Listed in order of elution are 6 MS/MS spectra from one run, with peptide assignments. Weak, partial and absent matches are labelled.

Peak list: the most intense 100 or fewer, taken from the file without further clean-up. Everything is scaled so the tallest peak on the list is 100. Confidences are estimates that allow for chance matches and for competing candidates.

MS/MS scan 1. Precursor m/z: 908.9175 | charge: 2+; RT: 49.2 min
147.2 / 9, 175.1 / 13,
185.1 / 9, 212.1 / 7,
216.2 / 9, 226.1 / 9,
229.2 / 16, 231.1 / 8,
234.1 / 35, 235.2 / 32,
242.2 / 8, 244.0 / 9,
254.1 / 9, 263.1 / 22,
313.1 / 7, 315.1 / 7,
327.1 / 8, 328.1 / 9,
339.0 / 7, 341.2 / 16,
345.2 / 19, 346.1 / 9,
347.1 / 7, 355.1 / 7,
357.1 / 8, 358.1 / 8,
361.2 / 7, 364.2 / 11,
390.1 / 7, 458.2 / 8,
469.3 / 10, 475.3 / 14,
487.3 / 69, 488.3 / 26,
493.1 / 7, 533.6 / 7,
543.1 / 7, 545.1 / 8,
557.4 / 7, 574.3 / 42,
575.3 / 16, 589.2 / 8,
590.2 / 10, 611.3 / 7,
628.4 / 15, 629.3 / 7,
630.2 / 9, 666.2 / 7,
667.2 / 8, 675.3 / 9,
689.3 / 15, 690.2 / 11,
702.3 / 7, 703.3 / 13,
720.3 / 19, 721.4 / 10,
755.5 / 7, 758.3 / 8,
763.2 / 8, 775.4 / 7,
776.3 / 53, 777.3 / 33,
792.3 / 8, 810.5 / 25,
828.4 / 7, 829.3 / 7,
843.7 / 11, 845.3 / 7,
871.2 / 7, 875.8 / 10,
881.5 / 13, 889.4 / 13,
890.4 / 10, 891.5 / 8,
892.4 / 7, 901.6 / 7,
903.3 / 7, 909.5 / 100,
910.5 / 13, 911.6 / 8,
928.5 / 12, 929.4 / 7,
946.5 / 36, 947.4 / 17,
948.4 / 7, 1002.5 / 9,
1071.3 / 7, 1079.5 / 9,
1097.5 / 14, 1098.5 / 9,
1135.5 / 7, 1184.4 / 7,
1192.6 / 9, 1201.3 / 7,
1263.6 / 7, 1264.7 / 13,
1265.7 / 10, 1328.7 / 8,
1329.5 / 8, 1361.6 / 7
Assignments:
147.2  y1 +K
234.1  y2 +S
390.1  y4 +GV
487.3  y5 +P
574.3  y6 +S
689.3  y7 +D
776.3  y8 +S
889.4  y9 +L
946.5  y10 +G
1097.5  y11 +C(triox)
263.1  b2 +VY
364.2  b3 +T
493.1  b4 +E
720.3  b6 +NI
871.2  b7 +C(triox)
315.1  y3-18
469.3  y5-18
475.3  b4-18
589.2  b5-18
590.2  b5-17
702.3  b6-18
703.3  b6-17
928.5  y10-18 or b8
488.3  y5 isotope
575.3  y6 isotope
721.4  b6 isotope
777.3  y8 isotope
947.4  y10 isotope
1098.5  y11 isotope
ID: VYTENIC(triox)GLSDSPGVSK
Assignment confidence: good
Close rivals: -
Formula: C75H121N19O31S | Precursor mass error: +0.4 ppm | Cleavages seen: 13 of 16 | Measured neutral mass: 1815.820 Da

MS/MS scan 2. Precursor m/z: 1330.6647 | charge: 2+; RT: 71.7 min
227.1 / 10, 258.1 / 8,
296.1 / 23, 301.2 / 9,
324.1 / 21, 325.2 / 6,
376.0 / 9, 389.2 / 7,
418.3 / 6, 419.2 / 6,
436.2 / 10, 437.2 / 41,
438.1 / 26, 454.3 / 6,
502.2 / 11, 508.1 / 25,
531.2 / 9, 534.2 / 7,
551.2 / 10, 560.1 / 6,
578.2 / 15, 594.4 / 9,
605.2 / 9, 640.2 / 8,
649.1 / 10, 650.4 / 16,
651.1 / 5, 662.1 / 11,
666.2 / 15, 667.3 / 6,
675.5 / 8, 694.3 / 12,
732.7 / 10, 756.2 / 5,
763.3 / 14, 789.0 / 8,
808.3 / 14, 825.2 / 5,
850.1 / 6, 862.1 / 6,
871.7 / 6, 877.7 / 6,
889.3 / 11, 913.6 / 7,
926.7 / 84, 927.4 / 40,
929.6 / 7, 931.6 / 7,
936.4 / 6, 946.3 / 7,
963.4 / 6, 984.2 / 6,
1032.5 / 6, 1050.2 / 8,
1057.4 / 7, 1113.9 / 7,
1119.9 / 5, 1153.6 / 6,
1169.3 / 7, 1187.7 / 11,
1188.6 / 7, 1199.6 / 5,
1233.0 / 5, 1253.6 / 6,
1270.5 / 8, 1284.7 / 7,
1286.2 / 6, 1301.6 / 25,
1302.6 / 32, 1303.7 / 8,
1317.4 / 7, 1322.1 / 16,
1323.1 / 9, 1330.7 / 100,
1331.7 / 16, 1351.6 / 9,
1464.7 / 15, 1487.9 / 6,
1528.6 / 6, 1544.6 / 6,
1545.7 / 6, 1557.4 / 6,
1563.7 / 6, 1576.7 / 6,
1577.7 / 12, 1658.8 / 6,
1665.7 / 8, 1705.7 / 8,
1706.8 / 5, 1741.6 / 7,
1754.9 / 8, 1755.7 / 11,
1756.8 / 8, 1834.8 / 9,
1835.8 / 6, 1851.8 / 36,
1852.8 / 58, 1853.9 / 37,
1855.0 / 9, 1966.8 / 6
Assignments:
389.2  y3 +IEK
502.2  y4 +I
889.3  y7 +SHY
1187.7  y10 +ANI
1301.6  y12 +GG
1544.6  y14 +QD
1754.9  y16 +PL
1851.8  y17 +P
926.7  y17(2+)
324.1  b2 +C(cam)Y
437.2  b3 +L
508.1  b4 +A
694.3  b5 +W
808.3  b6 +N
258.1  y2-18
1834.8  y17-17
296.1  a2
666.2  a5
1966.8  a18
1188.6  y10 isotope
1545.7  y14 isotope
1835.8  y17-17 isotope
ID: C(cam)YLAWNPPLQDGGANISHYIIEK as its M+1 isotope
Assignment confidence: tentative
Close rivals: C(cam)YLAWNPPLQ(deam)DGGANISHYIIEK - tentative
Either deamidation, or the instrument picked a heavier isotope.
Measured neutral mass: 2659.315 Da (M+1 peak)

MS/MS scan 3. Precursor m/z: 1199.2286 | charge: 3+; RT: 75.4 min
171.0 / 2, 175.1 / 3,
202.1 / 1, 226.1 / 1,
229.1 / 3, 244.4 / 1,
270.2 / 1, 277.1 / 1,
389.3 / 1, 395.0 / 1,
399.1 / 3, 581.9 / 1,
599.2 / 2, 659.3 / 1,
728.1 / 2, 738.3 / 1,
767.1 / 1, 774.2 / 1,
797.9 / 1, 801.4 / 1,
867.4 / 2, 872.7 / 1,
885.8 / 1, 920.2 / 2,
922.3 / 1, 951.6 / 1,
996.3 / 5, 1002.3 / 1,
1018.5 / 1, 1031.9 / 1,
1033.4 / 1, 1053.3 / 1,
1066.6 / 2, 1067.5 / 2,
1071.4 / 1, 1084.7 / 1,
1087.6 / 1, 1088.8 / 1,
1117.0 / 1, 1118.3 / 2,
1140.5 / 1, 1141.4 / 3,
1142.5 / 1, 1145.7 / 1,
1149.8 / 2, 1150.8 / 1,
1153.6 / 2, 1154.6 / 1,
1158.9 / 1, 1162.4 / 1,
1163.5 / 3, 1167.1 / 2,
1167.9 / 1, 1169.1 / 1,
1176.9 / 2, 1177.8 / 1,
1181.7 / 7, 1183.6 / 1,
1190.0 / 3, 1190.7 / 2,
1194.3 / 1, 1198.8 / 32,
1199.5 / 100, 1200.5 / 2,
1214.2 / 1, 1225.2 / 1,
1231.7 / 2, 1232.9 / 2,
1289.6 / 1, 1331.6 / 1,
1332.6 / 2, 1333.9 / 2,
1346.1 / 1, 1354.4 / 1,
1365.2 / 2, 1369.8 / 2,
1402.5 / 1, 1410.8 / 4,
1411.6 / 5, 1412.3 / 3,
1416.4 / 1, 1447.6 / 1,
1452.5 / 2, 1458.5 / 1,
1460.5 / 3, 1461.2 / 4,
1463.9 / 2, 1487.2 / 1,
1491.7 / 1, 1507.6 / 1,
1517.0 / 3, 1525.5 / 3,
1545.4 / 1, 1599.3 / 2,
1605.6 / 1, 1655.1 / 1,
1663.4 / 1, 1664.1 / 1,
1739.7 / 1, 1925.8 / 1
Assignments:
175.1  y1 +R
659.3  y5
1033.4  y8 +INF
1162.4  y9 +E
581.9  y9(2+)
1332.6  y11 +GI
1447.6  y12 +D
1031.9  y16(2+)
1067.5  y17(2+) +A
1231.7  y20(2+) +DVD
1289.6  y21(2+) +D
1411.6  y23(2+) +N(deam)E
1460.5  y24(2+) +V
1525.5  y25(2+) +E
1663.4  y27(2+) +EF
171.0  b2 +AV
270.2  b3 +V
399.1  b4 +E
774.2  b7 +FEV
1018.5  b9 +N(deam)E
ID: AVVEFEVN(deam)EDDVDAHWYKDGIEINFQVQER as its M+1 isotope
Assignment confidence: fair
Close rivals: AVVEFEVNEDDVDAHWYKDGIEIN(deam)FQVQER as its M+1 isotope - speculative
Measured neutral mass: 3594.664 Da (M+1 peak)

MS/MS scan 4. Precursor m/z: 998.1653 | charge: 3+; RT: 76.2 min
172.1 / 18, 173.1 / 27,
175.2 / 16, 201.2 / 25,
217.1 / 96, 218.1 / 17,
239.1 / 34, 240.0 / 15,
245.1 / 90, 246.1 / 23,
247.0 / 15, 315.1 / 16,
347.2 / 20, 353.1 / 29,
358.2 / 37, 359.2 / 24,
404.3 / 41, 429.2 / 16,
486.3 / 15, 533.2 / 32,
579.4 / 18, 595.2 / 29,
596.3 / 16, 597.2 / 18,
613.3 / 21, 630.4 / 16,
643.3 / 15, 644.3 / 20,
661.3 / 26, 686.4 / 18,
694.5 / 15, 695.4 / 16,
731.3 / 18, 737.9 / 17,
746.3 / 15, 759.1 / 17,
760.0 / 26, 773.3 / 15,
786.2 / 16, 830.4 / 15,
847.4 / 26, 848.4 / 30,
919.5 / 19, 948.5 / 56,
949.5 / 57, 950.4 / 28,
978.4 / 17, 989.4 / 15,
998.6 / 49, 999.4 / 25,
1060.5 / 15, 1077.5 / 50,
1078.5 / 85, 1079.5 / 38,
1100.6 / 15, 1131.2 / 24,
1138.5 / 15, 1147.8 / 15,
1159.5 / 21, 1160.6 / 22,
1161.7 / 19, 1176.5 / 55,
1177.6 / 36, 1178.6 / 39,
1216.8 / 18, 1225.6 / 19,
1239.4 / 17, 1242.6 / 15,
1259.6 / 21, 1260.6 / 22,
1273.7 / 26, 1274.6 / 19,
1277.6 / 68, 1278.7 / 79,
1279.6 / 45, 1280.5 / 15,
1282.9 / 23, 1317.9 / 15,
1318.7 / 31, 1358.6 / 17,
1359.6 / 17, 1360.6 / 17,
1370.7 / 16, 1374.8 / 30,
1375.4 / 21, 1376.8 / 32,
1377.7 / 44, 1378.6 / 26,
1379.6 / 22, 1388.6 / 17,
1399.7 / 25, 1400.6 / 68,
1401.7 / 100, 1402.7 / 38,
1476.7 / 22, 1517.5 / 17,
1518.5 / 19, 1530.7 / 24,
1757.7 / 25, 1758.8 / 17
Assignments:
347.2  y3 +SLK
404.3  y4 +G
533.2  y5 +E
661.3  y6 +Q
847.4  y7 +W
948.5  y8 +T
1077.5  y9 +E
1176.5  y10 +V
1277.6  y11 +T
1376.8  y12 +V
1160.6  y20(2+)
1317.9  y23(2+) +ADQ
245.1  b2 +ML
358.2  b3 +L
429.2  b4 +A
694.5  b12(2+)
759.1  b13(2+) +E
643.3  y6-18
830.4  y7-17
1060.5  y9-17
1159.5  y10-17
1259.6  y11-18
1260.6  y11-17
1358.6  y12-18
217.1  a2
644.3  y6-17 or a6
1177.6  y10 isotope
ID: MLLADQGQSWKEEVVTVETWQEGSLK as its M+1 isotope
Assignment confidence: good
Close rivals: -
Formula: C132H207N33O44S | Cleavages seen: 16 of 25 | Measured neutral mass: 2991.474 Da (M+1 peak)

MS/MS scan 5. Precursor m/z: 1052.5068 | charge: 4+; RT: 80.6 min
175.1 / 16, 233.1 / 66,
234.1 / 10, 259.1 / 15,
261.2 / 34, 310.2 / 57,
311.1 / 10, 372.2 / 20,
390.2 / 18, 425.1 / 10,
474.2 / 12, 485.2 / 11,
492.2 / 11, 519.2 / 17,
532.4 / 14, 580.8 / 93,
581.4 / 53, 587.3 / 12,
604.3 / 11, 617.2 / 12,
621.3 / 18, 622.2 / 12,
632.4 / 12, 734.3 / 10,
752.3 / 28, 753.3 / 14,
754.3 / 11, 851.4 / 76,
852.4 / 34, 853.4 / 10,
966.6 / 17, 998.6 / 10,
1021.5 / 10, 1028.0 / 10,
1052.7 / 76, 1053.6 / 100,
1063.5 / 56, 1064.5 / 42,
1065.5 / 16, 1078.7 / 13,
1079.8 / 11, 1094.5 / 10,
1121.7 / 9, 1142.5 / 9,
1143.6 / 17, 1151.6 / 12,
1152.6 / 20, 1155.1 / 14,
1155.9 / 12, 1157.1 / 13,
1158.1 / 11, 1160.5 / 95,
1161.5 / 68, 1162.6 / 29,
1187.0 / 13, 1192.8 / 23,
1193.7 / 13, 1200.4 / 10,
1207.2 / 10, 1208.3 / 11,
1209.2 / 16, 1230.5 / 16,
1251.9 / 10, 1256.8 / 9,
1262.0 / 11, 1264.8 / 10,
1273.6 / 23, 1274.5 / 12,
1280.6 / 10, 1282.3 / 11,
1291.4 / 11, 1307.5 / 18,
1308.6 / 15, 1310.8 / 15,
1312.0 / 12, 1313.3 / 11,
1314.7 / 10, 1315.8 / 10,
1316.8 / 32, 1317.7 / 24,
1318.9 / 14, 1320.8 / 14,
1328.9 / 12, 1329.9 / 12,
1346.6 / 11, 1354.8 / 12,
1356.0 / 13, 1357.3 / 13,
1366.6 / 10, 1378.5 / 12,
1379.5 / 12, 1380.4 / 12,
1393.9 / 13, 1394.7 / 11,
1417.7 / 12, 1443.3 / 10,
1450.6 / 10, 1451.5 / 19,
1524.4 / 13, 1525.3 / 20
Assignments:
310.2  y2 +YK
425.1  y3 +D
752.3  y7
851.4  y8 +V
1063.5  y10 +PD
532.4  y10(2+)
1160.5  y11 +P
580.8  y11(2+)
1307.5  y12 +F
1378.5  y13 +A
261.2  b2 +FL
390.2  b3 +E
519.2  b4 +E
632.4  b5 +L
1450.6  b24(2+)
1524.4  b25(2+) +F
621.3  y5-17
734.3  y7-18
1142.5  y11-18
372.2  b3-18
233.1  a2
604.3  a5
753.3  y7 isotope
852.4  y8 isotope
1064.5  y10 isotope
1161.5  y11 isotope
1308.6  y12 isotope
1379.5  y13 isotope
ID: FLEELLTTQCDRFSQEEIKNM(ox)WAAFPPDVGGNVDYK
Assignment confidence: good
Close rivals: -
Formula: C188H280N46O60S2 | Precursor mass error: +6.3 ppm | Cleavages seen: 12 of 35 | Measured neutral mass: 4205.998 Da

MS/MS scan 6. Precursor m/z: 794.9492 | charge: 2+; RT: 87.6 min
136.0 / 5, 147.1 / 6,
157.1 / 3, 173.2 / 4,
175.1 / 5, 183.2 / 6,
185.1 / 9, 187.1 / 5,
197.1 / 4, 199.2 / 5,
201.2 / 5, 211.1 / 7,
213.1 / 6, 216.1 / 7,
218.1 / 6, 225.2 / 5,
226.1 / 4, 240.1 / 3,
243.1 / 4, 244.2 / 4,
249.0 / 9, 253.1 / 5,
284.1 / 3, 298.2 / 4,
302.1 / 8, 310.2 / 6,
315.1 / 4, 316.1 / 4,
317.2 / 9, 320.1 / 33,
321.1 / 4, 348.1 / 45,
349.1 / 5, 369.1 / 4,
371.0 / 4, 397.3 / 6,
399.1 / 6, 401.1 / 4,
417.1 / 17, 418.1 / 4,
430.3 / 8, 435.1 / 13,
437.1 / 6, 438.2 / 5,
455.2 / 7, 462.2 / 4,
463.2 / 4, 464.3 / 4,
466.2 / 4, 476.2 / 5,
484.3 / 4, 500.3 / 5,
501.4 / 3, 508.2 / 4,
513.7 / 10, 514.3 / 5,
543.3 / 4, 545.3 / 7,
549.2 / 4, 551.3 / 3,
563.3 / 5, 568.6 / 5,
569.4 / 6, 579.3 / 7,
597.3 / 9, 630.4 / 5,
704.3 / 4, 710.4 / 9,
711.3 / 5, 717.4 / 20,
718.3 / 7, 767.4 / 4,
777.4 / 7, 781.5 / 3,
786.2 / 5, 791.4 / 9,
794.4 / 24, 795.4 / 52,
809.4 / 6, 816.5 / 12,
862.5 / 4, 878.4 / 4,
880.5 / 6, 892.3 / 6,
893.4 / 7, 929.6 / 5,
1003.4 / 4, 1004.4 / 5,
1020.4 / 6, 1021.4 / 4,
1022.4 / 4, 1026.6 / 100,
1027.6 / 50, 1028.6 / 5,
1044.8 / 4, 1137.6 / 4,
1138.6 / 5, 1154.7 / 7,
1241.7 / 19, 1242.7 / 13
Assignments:
147.1  y1 +K
218.1  y2 +A
317.2  y3 +V
430.3  y4 +I
543.3  y5 +I
630.4  y6 +S
717.4  y7 +S
816.5  y8 +V
929.6  y9 +L
1026.6  y10 +P
513.7  y10(2+)
1154.7  y11 +Q
1241.7  y12 +S
249.0  b2 +(fo)-YG
348.1  b3 +V
435.1  b4 +S
563.3  b5 +Q
1137.6  y11-17
417.1  b4-18
320.1  a3
136.0  imm(Y)
418.1  b4-18 isotope
718.3  y7 isotope
1027.6  y10 isotope
1242.7  y12 isotope
ID: (fo)-YGVSQPLVSSIIVAK
Assignment confidence: good
Close rivals: -
Formula: C73H121N17O22 | Precursor mass error: -2.1 ppm | Cleavages seen: 13 of 14 | Measured neutral mass: 1587.884 Da

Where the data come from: Sample species: Homo sapiens. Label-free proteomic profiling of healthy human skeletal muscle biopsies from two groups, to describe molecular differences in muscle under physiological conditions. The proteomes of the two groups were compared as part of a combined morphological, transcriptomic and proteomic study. Conditions of this sample: material: skeletal muscle biopsy; clinical group: healthy (no neuromuscular disorder); extract: whole tissue protein lysate, tryptic digest. Enzymatic digestion was performed using trypsin. Precursors were fragmented using HCD; instrument: Orbitrap Fusion Lumos. The fragment scans are low resolution (about ±0.5 m/z).